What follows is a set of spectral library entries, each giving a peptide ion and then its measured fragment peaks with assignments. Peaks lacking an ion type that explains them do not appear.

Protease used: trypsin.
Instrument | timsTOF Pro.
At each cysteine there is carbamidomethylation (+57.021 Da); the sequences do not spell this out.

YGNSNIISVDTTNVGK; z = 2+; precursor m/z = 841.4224
Masse 335.132, Int. 0.08 (b3)
Masse 422.164, Int. 0.10 (b4)
Masse 429.207, Int. 0.06 (internal NSNI)
Masse 518.197, Int. 0.08 (b5-H2O)
Masse 518.291, Int. 0.06 (y5)
Masse 519.181, Int. 0.19 (b5-NH3)
Masse 536.206, Int. 0.13 (b5)
Masse 619.337, Int. 0.10 (y6)
Masse 621.294, Int. 0.19 (a6)
Masse 631.281, Int. 0.06 (b6-H2O)
Masse 632.265, Int. 0.34 (b6-NH3)
Masse 649.290, Int. 0.42 (b6)
Masse 717.344, Int. 0.10 (y7-NH3)
Masse 734.365, Int. 0.38 (y7)
Masse 745.348, Int. 0.13 (b7-NH3)
Masse 762.377, Int. 0.12 (b7)
Masse 832.387, Int. 0.07 (b8-NH3)
Masse 832.907, Int. 0.09 (prec-NH3^2)
Masse 833.435, Int. 0.25 (y8)
Masse 902.453, Int. 0.05 (y9-H2O)
Masse 920.464, Int. 1.00 (y9)
Masse 930.465, Int. 0.05 (b9-H2O)
Masse 1033.549, Int. 0.92 (y10)
Masse 1146.633, Int. 0.17 (y11)
Masse 1260.673, Int. 0.10 (y12)
Masse 1347.711, Int. 0.08 (y13)
Posterior probability: 99%

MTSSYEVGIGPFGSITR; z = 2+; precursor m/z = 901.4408
Masse 476.277, Int. 0.06 (y4)
Masse 533.305, Int. 0.06 (y5)
Masse 542.225, Int. 0.05 (a5)
Masse 552.210, Int. 0.06 (b5-H2O)
Masse 570.220, Int. 0.05 (b5)
Masse 681.253, Int. 0.09 (b6-H2O)
Masse 699.263, Int. 0.08 (b6)
Masse 770.335, Int. 0.07 (a7)
Masse 777.423, Int. 0.31 (y7)
Masse 780.320, Int. 0.10 (b7-H2O)
Masse 798.330, Int. 0.12 (b7)
Masse 834.444, Int. 1.00 (y8)
Masse 837.353, Int. 0.05 (b8-H2O)
Masse 855.354, Int. 0.06 (b8)
Masse 892.921, Int. 0.08 (prec-NH3^2)
Masse 947.532, Int. 0.12 (y9)
Masse 950.430, Int. 0.07 (b9-H2O)
Masse 968.439, Int. 0.07 (b9)
Masse 1004.550, Int. 0.82 (y10)
Masse 1103.616, Int. 0.36 (y11)
Masse 1232.667, Int. 0.07 (y12)
Masse 1395.710, Int. 0.05 (y13)
Masse 1801.867, Int. 0.30 (prec)
Posterior probability: 99%